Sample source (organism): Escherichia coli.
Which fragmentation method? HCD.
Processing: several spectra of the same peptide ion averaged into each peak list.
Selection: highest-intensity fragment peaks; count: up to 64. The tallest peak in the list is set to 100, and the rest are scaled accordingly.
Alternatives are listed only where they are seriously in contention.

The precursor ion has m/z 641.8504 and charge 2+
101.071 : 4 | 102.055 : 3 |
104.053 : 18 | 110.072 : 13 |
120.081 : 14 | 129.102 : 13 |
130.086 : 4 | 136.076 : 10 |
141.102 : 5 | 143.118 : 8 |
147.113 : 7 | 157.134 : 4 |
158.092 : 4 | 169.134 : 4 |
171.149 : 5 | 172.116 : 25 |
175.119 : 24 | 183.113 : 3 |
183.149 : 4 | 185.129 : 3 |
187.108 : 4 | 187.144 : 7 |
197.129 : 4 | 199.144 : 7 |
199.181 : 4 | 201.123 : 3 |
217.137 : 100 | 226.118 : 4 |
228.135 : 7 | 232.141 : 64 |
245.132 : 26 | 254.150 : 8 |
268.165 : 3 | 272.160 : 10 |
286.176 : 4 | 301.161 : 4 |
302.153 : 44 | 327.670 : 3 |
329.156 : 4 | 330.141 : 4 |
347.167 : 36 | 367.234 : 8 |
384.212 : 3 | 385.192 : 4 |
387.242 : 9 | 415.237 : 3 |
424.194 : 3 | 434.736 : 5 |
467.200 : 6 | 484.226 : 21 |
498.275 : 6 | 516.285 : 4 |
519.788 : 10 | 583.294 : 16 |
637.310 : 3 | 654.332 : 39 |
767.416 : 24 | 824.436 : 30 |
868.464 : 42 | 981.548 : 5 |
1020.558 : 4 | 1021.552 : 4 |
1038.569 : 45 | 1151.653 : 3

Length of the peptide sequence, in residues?
12 residues.

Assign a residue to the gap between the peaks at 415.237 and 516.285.
gap=101.048; residue=threonine (T); residue mass=101.048

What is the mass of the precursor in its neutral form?
Result 1281.686 Da; calc: (m/z − 1.00728) × 2.

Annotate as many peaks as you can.
104.053 → imm(M)
110.072 → imm(H)
157.134 → internal-IA-CO
158.092 → y1-NH3
175.119 → y1
185.129 → internal-IA
217.137 → a2
232.141 → y2
245.132 → b2
254.150 → internal-GLT-H2O
268.165 → internal-TIA-H2O
272.160 → internal-GLT
286.176 → internal-TIA
302.153 → b3
327.670 → y6++
329.156 → y3-H2O
330.141 → y3-NH3
347.167 → y3
384.212 → y7++
387.242 → a4
415.237 → b4
434.736 → y8++
467.200 → y4-NH3
484.226 → y4
498.275 → b5-H2O
516.285 → b5
519.788 → y10++
583.294 → y5
637.310 → y6-NH3
654.332 → y6
767.416 → y7
868.464 → y8
981.548 → y9
1020.558 → y10-H2O
1021.552 → y10-H2O 13C
1038.569 → y10
1151.653 → y11

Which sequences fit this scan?
MIGLTIAVHN[Deamidated]GR
Confidence: 99%